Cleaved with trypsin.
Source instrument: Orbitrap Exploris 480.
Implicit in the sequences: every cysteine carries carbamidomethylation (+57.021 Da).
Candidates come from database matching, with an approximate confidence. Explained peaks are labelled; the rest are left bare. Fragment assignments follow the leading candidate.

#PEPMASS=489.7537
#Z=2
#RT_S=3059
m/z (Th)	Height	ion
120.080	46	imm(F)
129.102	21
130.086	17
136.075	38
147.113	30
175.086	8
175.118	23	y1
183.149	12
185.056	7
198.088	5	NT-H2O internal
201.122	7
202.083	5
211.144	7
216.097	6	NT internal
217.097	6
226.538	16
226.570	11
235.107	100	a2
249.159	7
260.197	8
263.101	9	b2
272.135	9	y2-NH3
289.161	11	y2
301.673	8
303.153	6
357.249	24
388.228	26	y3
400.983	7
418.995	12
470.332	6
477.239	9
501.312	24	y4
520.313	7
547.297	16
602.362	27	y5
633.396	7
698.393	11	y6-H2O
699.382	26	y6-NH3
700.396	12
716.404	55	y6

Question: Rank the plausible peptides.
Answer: DFNTLVNR
Estimated probability: 99%

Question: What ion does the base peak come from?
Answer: It is a2 at m/z 235.107: the first 2 residues (DF), charge 1+, minus CO.

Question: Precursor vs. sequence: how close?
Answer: theoretical_mz=489.7538; error=-0.2 ppm.

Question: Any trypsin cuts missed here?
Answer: Zero.